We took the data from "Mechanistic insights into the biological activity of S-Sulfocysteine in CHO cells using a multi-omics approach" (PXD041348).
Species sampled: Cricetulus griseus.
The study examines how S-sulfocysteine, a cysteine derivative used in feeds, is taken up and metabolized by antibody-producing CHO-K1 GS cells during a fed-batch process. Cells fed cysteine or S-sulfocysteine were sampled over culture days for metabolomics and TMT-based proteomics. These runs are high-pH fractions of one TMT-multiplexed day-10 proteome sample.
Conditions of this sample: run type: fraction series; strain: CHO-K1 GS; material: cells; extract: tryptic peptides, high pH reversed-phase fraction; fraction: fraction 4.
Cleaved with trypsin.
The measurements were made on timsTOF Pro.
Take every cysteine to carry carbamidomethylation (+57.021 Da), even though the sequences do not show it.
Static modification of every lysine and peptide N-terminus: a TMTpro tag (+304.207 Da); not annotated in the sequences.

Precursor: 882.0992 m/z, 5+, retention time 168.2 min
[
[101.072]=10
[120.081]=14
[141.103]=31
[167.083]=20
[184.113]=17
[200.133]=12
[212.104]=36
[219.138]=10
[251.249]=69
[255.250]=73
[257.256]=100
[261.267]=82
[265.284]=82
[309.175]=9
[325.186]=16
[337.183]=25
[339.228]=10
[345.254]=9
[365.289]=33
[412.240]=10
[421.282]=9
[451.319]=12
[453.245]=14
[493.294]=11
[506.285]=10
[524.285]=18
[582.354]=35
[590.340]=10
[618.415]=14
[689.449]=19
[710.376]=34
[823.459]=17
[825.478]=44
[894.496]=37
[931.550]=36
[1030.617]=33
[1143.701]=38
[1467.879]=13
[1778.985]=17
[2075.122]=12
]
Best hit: NSFGLAPAAPLQVHAPLSPNQTVELSLPLNTVGSVMK
Estimated confidence: 60%
Competing matches: none
Labelled peaks:
451.319 → y1
582.354 → y2
825.478 → y5
506.285 → b2
710.376 → b4
823.459 → b5
894.496 → b6
1778.985 → b15
120.081 → imm(F)